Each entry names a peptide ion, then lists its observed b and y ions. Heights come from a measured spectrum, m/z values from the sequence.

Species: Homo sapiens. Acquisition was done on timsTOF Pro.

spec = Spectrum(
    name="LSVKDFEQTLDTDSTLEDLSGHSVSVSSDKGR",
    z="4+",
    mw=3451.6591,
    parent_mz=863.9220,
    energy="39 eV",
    msms={474.245: (77, "b8^2"), 543.314: (62, "b5"), 581.311: (76, "b10^2"), 608.307: (73, "y12^2"), 649.326: (48, "y6"), 790.378: (87, "b14^2"), 819.425: (57, "b7"), 830.400: (34, "y16^2"), 886.942: (73, "y17^2"), 937.466: (70, "y18^2"), 980.982: (100, "y19^2"), 1038.496: (48, "y20^2"), 1048.531: (20, "b9"), 1089.019: (61, "y21^2"), 1146.533: (60, "y22^2"), 1148.047: (61, "b21^2"), 1203.075: (55, "y23^2"), 1253.599: (47, "y24^2")}
)

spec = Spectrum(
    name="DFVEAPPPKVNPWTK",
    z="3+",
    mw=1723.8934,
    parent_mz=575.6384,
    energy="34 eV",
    msms={263.103: (60, "b2"), 434.240: (6, "y3"), 485.279: (57, "y8^2"), 531.293: (92, "y4"), 533.806: (100, "y9^2"), 582.332: (83, "y10^2"), 617.851: (47, "y11^2"), 645.336: (38, "y5"), 646.338: (34, "b12^2"), 682.372: (47, "y12^2"), 744.404: (42, "y6"), 872.499: (27, "y7"), 969.552: (51, "y8"), 1066.604: (73, "y9"), 1234.694: (34, "y11")}
)

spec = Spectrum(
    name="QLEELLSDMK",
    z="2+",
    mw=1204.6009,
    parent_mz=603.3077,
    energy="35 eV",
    msms={278.153: (39, "y2"), 371.193: (44, "b3"), 393.180: (39, "y3"), 480.212: (100, "y4"), 500.235: (44, "b4"), 593.296: (93, "y5"), 706.380: (5, "y6"), 835.423: (67, "y7"), 928.462: (5, "b8"), 964.466: (41, "y8")}
)

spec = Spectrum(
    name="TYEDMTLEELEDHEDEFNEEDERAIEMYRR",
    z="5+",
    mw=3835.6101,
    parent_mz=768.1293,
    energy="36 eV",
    msms={166.114: (5, "y2^2"), 265.118: (100, "b2"), 394.161: (64, "b3"), 612.319: (47, "y9^2"), 798.875: (66, "y12^2"), 1184.517: (43, "y18^2"), 1548.678: (41, "y24^2")}
)

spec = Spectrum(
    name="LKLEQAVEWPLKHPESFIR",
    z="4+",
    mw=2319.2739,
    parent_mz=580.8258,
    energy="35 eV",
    msms={443.233: (72, "y7^2"), 522.303: (65, "y4"), 612.348: (49, "y10^2"), 651.346: (49, "y5"), 683.409: (46, "b6"), 705.388: (100, "y11^2"), 748.399: (65, "y6"), 769.909: (16, "y12^2"), 885.458: (59, "y7"), 943.512: (68, "b16^2"), 1013.553: (47, "y8"), 1223.690: (9, "y10")}
)